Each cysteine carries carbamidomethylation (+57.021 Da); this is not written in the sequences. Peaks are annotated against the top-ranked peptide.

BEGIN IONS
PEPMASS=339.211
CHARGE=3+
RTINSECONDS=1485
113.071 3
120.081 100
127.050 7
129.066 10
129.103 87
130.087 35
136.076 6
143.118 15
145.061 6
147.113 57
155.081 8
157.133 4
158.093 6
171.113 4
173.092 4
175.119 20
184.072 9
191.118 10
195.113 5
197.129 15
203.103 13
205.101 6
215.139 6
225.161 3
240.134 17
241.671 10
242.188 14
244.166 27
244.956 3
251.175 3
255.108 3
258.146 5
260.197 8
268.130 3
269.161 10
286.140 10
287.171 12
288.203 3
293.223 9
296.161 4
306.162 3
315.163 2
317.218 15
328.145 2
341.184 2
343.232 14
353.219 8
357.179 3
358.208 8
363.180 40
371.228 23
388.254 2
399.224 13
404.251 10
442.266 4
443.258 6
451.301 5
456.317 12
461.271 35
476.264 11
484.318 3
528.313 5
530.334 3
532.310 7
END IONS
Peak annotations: 129.103 (y(1)-H2O); 130.087 (y(1)-NH3); 147.113 (y(1)); 225.161 (b(2)-NH3); 242.188 (b(2)); 258.146 (y(6)-NH3++); 260.197 (y(2)); 317.218 (y(3)); 343.232 (a(3)); 353.219 (b(3)-H2O); 371.228 (b(3)); 404.251 (y(4)); 442.266 (int. KEIA); 443.258 (y(5)-H2O); 456.317 (a(4)); 461.271 (y(5)); 484.318 (b(4)); 532.310 (y(6))
Interpretation: LKEIAGSGIK
Estimated confidence: 0.99
Elemental formula: C45H82N12O14; Bonds covered: 8 of 9; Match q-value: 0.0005; Precursor neutral mass: 1014.611 Da

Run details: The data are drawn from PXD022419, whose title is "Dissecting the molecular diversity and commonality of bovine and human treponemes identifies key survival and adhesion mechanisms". Sample conditions: material: cell pellet. Cleaved with trypsin. Instrument = Q Exactive.